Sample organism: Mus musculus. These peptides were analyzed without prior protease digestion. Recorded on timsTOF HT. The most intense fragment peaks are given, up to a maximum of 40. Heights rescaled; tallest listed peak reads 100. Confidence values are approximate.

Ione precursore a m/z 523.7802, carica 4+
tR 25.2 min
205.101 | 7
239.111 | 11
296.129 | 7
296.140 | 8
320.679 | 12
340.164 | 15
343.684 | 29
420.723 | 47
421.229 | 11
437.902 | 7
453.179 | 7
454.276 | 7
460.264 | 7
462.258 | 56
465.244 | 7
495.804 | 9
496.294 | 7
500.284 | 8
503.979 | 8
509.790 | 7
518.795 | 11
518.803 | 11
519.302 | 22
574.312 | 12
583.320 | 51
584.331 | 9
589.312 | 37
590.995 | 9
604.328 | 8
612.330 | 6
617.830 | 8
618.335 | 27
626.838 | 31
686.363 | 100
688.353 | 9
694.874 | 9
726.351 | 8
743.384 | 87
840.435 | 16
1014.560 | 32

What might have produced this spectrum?
1. THTLTRVNLESPGPERVW 99%

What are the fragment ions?
205.101: y1, 460.264: y3, 589.312: y4, 686.363: y5, 343.684: y5^2+, 743.384: y6, 840.435: y7, 420.723: y7^2+, 239.111: b2, 340.164: b3, 462.258: b8^2+, 518.795: b9^2+, 583.320: b10^2+, 626.838: b11^2+, 726.351: y6-NH3, 509.790: b9-H2O^2+, 574.312: b10-H2O^2+, 617.830: b11-H2O^2+, 694.874: b13-H2O^2+

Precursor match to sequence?
The m/z should be 523.7788 in theory, so the error is +2.7 ppm.

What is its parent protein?
Neurosecretory protein VGF (Vgf, Q0VGU4), residues 192 to 209.

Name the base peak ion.
The ion observed at m/z 686.363 is y5. It represents the last 5 residues (PERVW), charge 1+.